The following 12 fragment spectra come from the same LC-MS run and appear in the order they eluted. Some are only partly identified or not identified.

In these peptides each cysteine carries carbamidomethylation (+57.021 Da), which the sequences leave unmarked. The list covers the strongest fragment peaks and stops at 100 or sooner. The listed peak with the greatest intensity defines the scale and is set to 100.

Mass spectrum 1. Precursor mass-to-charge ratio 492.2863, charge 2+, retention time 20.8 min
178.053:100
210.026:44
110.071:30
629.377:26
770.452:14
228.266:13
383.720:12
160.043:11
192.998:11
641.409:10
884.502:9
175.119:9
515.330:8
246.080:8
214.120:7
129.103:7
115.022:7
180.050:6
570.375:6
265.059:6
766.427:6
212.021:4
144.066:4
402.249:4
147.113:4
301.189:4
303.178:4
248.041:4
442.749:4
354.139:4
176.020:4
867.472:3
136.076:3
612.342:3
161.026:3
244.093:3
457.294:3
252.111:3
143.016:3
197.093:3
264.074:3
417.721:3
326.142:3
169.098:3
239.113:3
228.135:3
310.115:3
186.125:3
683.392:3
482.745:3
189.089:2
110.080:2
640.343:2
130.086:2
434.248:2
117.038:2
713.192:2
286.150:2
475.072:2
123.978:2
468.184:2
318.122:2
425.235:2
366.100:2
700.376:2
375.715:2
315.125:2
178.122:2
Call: VNEALRPGK, probability 99%
Mass error: +2.1 ppm
Measured neutral mass: 982.558 Da
Fragment annotation: {"y(1)-H2O": 129.10, "y(1)-NH3": 130.09, "y(1)": 147.11, "a(2)": 186.13, "b(2)-NH3": 197.09, "b(2)": 214.12, "y(3)": 301.19, "b(3)-NH3": 326.14, "y(8)-NH3++": 434.25, "y(8)++": 442.75, "y(4)": 457.29, "y(5)": 570.38, "y(6)": 641.41, "b(6)": 683.39, "y(7)": 770.45, "y(8)-NH3": 867.47, "y(8)": 884.50}

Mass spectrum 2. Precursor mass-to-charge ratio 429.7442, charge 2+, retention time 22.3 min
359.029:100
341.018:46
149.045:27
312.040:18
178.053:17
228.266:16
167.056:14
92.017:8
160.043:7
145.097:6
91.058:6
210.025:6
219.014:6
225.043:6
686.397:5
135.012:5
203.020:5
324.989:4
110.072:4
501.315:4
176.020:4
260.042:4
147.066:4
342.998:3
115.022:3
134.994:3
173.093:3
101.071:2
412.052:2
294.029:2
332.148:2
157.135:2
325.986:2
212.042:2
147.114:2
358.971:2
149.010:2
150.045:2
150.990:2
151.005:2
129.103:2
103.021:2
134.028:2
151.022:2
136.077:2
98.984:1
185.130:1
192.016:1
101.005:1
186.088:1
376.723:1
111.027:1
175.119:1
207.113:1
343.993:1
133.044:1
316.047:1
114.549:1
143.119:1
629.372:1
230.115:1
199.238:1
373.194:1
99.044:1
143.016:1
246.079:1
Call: TAGQAALAR, probability 90%
Mass error: +2.2 ppm
Measured neutral mass: 857.474 Da
Fragment annotation: {"immonium Q": 101.07, "a(2)": 145.10, "b(2)": 173.09, "y(1)": 175.12, "b(3)": 230.12, "y(5)": 501.32, "y(6)": 629.37, "y(7)": 686.40}

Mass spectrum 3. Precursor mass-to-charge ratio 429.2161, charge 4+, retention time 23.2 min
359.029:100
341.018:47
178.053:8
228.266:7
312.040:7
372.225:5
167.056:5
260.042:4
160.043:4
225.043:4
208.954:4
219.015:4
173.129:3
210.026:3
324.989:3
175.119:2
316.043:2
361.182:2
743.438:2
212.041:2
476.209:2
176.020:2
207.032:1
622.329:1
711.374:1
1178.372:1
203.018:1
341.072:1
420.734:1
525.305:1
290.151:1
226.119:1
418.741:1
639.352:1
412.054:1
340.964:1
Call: KVEQHITTTAEDADR, probability 90%
Mass error: +1.4 ppm
Measured neutral mass: 1712.835 Da
Fragment annotation: {"y(1)": 175.12, "y(2)": 290.15, "y(3)": 361.18, "b(7)++": 418.74, "y(4)": 476.21, "b(5)": 622.33}

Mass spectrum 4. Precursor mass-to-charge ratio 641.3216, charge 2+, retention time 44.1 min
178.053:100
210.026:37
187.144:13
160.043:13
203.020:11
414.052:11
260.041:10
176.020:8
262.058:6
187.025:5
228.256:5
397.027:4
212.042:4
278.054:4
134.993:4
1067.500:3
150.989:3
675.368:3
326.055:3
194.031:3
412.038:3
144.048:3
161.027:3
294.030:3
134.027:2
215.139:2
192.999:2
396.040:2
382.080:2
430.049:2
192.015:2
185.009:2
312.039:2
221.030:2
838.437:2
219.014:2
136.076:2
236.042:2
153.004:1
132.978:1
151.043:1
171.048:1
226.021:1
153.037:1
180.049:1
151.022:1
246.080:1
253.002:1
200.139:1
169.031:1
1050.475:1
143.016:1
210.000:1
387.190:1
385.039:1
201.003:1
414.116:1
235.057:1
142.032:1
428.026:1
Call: TLDNYGTIQEK, probability 90%
Mass error: +3.0 ppm
Measured neutral mass: 1280.629 Da
Fragment annotation: {"immonium Y": 136.08, "a(2)": 187.14, "b(2)": 215.14, "y(3)-NH3": 387.19, "y(6)": 675.37, "y(7)": 838.44, "y(9)-NH3": 1050.48, "y(9)": 1067.50}

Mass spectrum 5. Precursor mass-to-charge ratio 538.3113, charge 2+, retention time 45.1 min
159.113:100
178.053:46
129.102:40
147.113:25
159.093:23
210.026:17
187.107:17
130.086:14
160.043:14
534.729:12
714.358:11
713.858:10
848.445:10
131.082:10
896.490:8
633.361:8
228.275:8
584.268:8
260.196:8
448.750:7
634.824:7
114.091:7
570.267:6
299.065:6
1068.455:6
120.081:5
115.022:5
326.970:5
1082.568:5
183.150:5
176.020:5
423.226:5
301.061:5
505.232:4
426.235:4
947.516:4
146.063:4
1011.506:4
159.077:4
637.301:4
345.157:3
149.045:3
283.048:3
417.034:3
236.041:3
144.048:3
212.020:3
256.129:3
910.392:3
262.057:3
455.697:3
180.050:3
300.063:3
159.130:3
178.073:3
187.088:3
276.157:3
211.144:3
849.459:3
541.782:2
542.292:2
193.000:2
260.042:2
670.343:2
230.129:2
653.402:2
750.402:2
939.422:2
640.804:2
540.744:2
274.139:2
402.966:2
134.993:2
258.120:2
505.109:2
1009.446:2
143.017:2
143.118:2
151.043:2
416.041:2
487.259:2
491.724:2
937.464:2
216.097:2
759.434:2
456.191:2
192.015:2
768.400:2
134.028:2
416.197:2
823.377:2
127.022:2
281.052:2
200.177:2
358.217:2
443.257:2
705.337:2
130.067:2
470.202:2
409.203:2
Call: KVTNPLFEK, probability 90%
Mass error: +0.7 ppm
Measured neutral mass: 1074.608 Da
Fragment annotation: {"immonium F": 120.08, "y(1)-H2O": 129.10, "y(1)-NH3": 130.09, "y(1)": 147.11, "a(2)": 200.18, "b(2)-NH3": 211.14, "y(2)": 276.16, "y(3)": 423.23, "b(4)-NH3": 426.24, "b(4)": 443.26, "y(5)": 633.36, "b(6)": 653.40, "y(7)": 848.45, "y(8)": 947.52}

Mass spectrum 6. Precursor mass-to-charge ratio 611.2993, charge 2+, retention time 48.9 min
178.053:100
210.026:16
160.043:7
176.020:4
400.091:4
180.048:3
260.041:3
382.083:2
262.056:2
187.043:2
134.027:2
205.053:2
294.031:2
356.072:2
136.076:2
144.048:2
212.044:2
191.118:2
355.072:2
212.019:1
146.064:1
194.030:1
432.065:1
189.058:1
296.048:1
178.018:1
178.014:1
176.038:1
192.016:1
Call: AFYDAGELHAK, probability 60%
Measured neutral mass: 1220.584 Da
Fragment annotation: {"immonium Y": 136.08, "a(2)": 191.12}

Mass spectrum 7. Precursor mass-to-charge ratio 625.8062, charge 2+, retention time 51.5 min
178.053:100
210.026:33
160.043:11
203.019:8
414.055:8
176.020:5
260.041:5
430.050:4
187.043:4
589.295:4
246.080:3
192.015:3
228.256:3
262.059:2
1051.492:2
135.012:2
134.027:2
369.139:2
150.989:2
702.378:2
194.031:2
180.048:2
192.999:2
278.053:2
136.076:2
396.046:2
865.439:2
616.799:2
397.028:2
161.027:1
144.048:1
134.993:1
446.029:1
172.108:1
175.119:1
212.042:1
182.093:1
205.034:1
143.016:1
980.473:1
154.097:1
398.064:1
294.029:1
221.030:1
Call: QAADYIAVEDR, probability 90%
Mass error: +3.2 ppm
Measured neutral mass: 1249.598 Da
Fragment annotation: {"immonium Y": 136.08, "a(2)": 172.11, "y(1)": 175.12, "b(2)-H2O": 182.09, "b(4)-NH3": 369.14, "y(5)": 589.30, "parent-H2O++": 616.80, "y(6)": 702.38, "y(7)": 865.44, "y(8)": 980.47, "y(9)": 1051.49}

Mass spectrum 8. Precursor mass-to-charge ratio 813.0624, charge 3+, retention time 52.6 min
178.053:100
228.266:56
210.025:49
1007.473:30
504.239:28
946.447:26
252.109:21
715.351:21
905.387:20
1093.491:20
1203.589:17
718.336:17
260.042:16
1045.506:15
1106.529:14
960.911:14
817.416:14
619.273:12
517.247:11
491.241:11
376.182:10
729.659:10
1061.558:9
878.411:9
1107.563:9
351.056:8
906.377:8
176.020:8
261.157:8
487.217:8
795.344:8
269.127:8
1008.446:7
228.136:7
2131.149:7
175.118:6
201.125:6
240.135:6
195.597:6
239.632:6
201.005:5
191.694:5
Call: TSRGGQQYEVQGTVEVVDQDGGK, probability 99%
Mass error: +5.6 ppm
Measured neutral mass: 2436.165 Da
Fragment annotation: {"y(3)": 261.16, "y(4)": 376.18, "y(5)-NH3": 487.22, "y(5)": 504.24, "y(6)": 619.27, "b(7)": 715.35, "y(7)": 718.34, "y(8)": 817.42, "b(8)": 878.41, "y(9)": 946.45, "b(9)": 1007.47, "y(10)": 1045.51, "b(10)": 1106.53, "y(12)": 1203.59}

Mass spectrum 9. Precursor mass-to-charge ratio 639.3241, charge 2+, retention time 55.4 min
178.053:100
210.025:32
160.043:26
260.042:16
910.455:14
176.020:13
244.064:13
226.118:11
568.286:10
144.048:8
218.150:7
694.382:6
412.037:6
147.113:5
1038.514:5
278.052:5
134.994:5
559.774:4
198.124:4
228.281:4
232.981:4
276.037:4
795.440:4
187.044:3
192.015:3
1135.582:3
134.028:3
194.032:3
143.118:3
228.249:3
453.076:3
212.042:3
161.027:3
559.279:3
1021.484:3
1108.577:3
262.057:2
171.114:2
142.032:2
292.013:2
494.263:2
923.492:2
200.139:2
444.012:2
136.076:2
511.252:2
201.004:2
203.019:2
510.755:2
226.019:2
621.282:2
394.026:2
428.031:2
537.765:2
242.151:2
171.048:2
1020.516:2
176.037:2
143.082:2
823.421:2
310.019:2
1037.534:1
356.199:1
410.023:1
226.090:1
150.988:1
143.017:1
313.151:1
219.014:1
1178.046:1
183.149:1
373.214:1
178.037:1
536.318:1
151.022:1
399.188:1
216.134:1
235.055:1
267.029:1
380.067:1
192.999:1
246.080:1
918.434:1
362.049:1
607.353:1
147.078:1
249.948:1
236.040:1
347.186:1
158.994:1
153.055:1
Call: AAPQSESLFEAK, probability 99%
Mass error: +2.9 ppm
Measured neutral mass: 1276.634 Da
Fragment annotation: {"b(2)": 143.08, "y(1)": 147.11, "y(2)-H2O": 200.14, "y(2)": 218.15, "y(4)": 494.26, "y(9)-H2O++": 510.76, "y(9)-NH3++": 511.25, "y(10)-H2O++": 559.28, "y(10)-NH3++": 559.77, "y(10)++": 568.29, "y(5)": 607.35, "y(6)": 694.38, "y(7)": 823.42, "y(8)": 910.46, "y(9)-NH3": 1021.48, "y(9)": 1038.51}

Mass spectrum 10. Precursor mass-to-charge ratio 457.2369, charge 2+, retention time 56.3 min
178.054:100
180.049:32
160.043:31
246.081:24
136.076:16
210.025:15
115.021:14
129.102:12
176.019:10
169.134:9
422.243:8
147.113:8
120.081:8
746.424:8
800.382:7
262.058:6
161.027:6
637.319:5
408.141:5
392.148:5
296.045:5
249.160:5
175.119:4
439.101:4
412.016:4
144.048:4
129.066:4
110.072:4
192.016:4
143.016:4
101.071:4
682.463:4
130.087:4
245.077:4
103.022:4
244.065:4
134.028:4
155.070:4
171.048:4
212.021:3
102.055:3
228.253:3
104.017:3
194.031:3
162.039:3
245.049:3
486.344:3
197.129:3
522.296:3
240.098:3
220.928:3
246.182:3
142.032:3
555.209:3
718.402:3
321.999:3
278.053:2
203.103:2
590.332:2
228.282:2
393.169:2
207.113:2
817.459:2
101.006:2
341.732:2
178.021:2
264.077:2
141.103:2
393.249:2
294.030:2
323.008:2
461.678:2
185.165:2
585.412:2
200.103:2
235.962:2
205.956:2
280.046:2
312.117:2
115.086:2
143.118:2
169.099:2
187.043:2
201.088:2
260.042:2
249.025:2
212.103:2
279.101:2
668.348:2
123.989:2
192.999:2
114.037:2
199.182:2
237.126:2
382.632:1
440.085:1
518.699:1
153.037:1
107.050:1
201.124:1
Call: IYDEFVK, probability 90%
Mass error: -0.0 ppm
Measured neutral mass: 912.459 Da
Fragment annotation: {"immonium E": 102.06, "immonium F": 120.08, "y(1)-H2O": 129.10, "y(1)-NH3": 130.09, "immonium Y": 136.08, "y(1)": 147.11, "y(2)": 246.18, "a(2)": 249.16, "y(3)": 393.25, "y(4)": 522.30, "y(5)": 637.32, "y(6)": 800.38}

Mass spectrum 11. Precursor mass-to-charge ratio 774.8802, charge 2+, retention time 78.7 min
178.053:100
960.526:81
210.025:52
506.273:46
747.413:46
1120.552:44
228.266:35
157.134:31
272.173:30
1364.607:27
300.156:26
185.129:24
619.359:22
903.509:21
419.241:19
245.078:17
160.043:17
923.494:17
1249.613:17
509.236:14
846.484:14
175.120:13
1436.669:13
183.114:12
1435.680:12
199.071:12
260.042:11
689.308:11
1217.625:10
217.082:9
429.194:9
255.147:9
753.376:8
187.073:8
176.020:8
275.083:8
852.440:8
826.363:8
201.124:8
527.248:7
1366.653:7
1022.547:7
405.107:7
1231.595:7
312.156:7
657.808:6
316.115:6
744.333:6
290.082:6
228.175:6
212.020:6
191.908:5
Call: IADECGGVQISFPR, probability 99%
Mass error: +3.6 ppm
Measured neutral mass: 1547.746 Da
Fragment annotation: {"a(2)": 157.13, "y(1)": 175.12, "internal IS-H2O": 183.11, "b(2)": 185.13, "internal AD": 187.07, "internal IS": 201.12, "internal DE-CO": 217.08, "internal DE": 245.08, "y(2)-NH3": 255.15, "y(2)": 272.17, "internal CGG": 275.08, "internal EC": 290.08, "b(3)": 300.16, "internal ADE": 316.12, "internal DEC": 405.11, "y(3)": 419.24, "b(4)": 429.19, "y(4)": 506.27, "y(5)": 619.36, "y(6)": 747.41, "y(7)": 846.48, "y(8)": 903.51, "y(9)": 960.53, "y(10)": 1120.55, "y(11)-H2O": 1231.60, "y(11)": 1249.61, "y(12)": 1364.61, "y(13)": 1435.68}

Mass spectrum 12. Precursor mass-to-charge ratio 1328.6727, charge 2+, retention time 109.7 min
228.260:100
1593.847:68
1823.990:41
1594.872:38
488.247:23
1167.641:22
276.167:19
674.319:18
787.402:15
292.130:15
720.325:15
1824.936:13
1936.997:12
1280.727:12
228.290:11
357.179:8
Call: AEYQLDITEPSELPVAIIGEPDTR, probability 90%
Mass error: +1.1 ppm
Measured neutral mass: 2655.331 Da
Fragment annotation: {"y(2)": 276.17, "internal YQ": 292.13, "internal QLD": 357.18, "y(4)": 488.25, "y(6)": 674.32, "b(6)": 720.33, "y(7)": 787.40, "y(11)": 1167.64, "y(12)": 1280.73, "y(15)": 1593.85, "y(18)": 1937.00}

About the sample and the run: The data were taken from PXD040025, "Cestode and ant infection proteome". Sampled organism(s): Temnothorax nylanderi. Proteins were cut into peptides with trypsin. Precursors were fragmented using HCD; instrument: Q Exactive HF.